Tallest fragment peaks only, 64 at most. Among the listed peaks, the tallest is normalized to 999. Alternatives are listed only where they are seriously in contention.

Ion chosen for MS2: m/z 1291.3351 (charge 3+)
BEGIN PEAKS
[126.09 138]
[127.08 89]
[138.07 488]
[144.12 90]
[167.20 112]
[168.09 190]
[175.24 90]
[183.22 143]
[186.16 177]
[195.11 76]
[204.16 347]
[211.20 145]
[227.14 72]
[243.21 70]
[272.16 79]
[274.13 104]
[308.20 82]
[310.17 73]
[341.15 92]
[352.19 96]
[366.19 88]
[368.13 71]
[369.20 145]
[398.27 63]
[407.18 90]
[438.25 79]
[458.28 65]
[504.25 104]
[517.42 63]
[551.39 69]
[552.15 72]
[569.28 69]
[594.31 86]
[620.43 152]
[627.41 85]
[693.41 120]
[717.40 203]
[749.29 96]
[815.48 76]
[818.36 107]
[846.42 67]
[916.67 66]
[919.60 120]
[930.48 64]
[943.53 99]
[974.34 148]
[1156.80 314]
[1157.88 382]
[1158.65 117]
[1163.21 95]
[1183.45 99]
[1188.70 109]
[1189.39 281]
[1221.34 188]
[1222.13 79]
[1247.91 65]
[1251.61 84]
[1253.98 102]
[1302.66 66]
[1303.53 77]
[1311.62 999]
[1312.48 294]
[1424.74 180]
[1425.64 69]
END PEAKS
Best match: unassigned

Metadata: Taxon: Mus musculus. Tandem mass spectra were obtained on Orbitrap Fusion Lumos. Expect fragment mass errors of up to 0.5 m/z.